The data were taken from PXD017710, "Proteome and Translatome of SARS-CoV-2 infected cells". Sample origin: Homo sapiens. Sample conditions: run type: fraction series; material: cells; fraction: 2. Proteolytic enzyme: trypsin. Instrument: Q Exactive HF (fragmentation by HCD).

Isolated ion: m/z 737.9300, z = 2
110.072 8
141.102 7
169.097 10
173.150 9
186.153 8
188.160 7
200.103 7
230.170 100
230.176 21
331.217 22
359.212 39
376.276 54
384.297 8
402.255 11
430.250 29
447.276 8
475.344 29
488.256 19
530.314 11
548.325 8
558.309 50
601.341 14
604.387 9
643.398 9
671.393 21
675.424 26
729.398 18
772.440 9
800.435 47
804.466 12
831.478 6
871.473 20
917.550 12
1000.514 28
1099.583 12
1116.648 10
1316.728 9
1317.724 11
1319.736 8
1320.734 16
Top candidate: (tmt)-EAQLEAEVK(tmt)
P(correct): 99%
Mods: a TMT 6/10/11-plex tag on the N-terminus and a TMT 6/10/11-plex tag on K9 | Molecular formula: C59[13C]8H113N13[15N]2O21 | Calculated mass: 1473.8445 Da | Precursor mass error: +0.7 ppm | Bonds covered: 8 of 8 | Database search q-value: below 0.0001 | Protein's organism: Homo sapiens | Precursor neutral mass: 1473.845 Da
Assignments: 376.276 [y_1]; 475.344 [y_2]; 604.387 [y_3]; 675.424 [y_4]; 804.466 [y_5]; 917.550 [y_6]; 1116.648 [y_8]; 359.212 [b_1]; 430.250 [b_2]; 558.309 [b_3]; 671.393 [b_4]; 800.435 [b_5]; 871.473 [b_6]; 1000.514 [b_7]; 1099.583 [b_8]; 331.217 [a_1]; 402.255 [a_2]; 530.314 [a_3]; 643.398 [a_4]; 772.440 [a_5]; 200.103 [AQ internal]; 230.170 [cleaved tag]